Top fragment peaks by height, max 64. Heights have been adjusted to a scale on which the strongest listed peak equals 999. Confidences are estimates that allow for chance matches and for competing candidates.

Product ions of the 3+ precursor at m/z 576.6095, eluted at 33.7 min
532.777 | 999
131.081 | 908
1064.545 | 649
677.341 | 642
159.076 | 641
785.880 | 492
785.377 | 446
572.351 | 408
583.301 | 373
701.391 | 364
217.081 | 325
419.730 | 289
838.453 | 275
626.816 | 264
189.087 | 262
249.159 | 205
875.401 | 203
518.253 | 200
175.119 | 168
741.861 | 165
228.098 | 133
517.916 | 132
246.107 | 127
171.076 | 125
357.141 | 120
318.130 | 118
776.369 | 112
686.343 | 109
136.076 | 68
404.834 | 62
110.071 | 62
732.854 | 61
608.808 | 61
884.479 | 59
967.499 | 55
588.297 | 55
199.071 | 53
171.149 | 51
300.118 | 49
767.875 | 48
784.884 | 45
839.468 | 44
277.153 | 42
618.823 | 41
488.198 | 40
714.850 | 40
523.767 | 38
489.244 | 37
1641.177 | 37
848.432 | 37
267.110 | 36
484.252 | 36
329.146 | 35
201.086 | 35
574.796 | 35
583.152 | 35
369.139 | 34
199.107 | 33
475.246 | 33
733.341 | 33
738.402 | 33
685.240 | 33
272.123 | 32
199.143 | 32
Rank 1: SASETSTPEHQ(+0.98)GGGLLR
Estimated probability: 0.99
Molecular formula: C70H114N22O29
Calculated monoisotopic mass: 1726.8122 Da
Error: -3.2 ppm
Protein's organism: Homo sapiens
Observed mass: 1726.807 Da
Assignments: 175.119 [y1], 572.351 [y6], 701.391 [y7], 838.453 [y8], 419.730 [y8^2], 967.499 [y9], 484.252 [y9^2], 1064.545 [y10], 532.777 [y10^2], 583.301 [y11^2], 626.816 [y12^2], 677.341 [y13^2], 741.861 [y14^2], 785.377 [y15^2], 159.076 [b2], 246.107 [b3], 475.246 [y9-H2O^2], 523.767 [y10-H2O^2], 732.854 [y14-H2O^2], 733.341 [y14-NH3^2], 776.369 [y15-H2O^2], 228.098 [b3-H2O], 357.141 [b4-H2O], 131.081 [a2], 171.076 [int(TS-H2O)], 189.087 [int(TS)], 199.071 [int(SE-H2O)], 199.107 [int(TP)], 217.081 [int(SE)], 267.110 [int(EH)], 300.118 [int(SET-H2O)], 318.130 [int(SET)], 110.071 [imm(H)], 785.880 [y15^2 M+1]

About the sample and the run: The analysed material came from Homo sapiens. Protein digestion was performed with trypsin. The method of fragmentation was HCD.